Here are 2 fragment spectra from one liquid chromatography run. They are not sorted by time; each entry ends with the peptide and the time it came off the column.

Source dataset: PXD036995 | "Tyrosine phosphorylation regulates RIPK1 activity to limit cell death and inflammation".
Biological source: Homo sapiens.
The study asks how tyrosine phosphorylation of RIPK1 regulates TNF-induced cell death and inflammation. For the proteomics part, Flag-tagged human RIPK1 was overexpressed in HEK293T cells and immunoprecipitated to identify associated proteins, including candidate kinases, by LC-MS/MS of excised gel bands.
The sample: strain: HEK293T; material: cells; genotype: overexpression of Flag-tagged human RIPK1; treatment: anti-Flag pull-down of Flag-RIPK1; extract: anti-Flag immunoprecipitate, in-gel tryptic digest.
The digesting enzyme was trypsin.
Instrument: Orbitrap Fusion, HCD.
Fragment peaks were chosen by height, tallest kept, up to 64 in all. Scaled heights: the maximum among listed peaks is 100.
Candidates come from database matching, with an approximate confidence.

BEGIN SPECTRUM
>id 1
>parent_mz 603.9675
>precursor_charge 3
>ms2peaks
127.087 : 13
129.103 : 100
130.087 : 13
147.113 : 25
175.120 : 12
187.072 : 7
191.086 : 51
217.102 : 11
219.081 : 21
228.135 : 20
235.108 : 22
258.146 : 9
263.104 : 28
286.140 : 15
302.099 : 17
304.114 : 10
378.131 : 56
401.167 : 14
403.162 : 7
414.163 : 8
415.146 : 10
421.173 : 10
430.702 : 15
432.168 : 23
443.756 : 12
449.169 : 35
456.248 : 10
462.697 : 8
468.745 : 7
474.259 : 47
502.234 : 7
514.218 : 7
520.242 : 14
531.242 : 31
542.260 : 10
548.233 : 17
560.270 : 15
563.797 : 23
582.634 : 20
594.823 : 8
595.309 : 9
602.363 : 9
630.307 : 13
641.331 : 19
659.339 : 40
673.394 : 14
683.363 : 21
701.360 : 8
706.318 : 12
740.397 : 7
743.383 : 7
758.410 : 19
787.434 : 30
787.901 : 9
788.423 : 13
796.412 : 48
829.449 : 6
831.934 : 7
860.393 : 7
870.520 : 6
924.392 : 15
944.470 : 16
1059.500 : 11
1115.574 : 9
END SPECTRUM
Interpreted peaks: y1-18 at 129.103, a2 at 191.086, y14(2+) at 796.412, y4 at 474.259, y7 at 787.434, y1 at 147.113, y12(2+) at 683.363, b2 at 219.081, p-64(3+) at 582.634, b8 at 924.392, y6 at 673.394, y1-17 at 130.087, int(PEHLND) at 706.318, y8(2+) at 443.756, y4-18 at 456.248, y10 at 1115.574, y2-18 at 258.146, y14-17(2+) at 787.901, b8(2+) at 462.697, b8-64 at 860.393, y15(2+) at 831.934
Leading candidate: M[+15.9949]APEHLNDVNAKPTEK
Posterior probability: 99%
RT (min): 29.2

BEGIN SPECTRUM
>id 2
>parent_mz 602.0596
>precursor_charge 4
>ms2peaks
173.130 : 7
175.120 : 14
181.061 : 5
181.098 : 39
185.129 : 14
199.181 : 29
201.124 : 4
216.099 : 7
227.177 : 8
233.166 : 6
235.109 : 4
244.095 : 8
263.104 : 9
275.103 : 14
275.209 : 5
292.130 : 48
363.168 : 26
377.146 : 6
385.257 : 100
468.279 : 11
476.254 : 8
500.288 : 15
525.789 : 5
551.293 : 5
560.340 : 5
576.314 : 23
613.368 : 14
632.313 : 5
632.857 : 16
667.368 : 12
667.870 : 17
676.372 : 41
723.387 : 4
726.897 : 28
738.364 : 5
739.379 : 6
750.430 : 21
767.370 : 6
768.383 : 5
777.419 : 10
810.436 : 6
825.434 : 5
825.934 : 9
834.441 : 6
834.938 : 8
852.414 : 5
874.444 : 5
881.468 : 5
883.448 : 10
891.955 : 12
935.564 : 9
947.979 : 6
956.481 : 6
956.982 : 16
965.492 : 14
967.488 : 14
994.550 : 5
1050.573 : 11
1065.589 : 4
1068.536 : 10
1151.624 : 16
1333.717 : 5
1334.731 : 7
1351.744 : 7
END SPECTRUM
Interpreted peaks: y3 at 385.257, b2 at 292.130, y11(2+) at 676.372, y12(2+) at 726.897, b3 at 363.168, y9(2+) at 576.314, y6 at 750.430, y11-18(2+) M+1 at 667.870, y9 at 1151.624, y16-17(2+) at 956.982, y10(2+) at 632.857, y4 at 500.288, y5 at 613.368, y16(2+) at 965.492, y1 at 175.120, b2-17 at 275.103, int(AI) at 185.129, y11-18(2+) at 667.368, y15(2+) at 891.955, y7(2+) at 468.279, y8 at 1050.573, y13(2+) at 777.419, y15-17(2+) at 883.448, int(FD) at 263.104, y14-17(2+) at 825.934, b4 at 476.254, y14(2+) M+1 at 834.938, y11-18 M+1 at 1334.731, y11 at 1351.744, int(NT) at 216.099, int(SL-28) at 173.130, y14(2+) at 834.441, int(FDN) at 377.146, y16-18(2+) at 956.481, int(DK[+57.0215]HL) at 551.293, y8(2+) at 525.789, y14-18(2+) at 825.434, y11-18 at 1333.717, int(FD-28) at 235.109, int(SL) at 201.124
Leading candidate: YQAIFDNTTSLTDK[+57.0215]HLDPIR
Posterior probability: 85%
RT (min): 56.7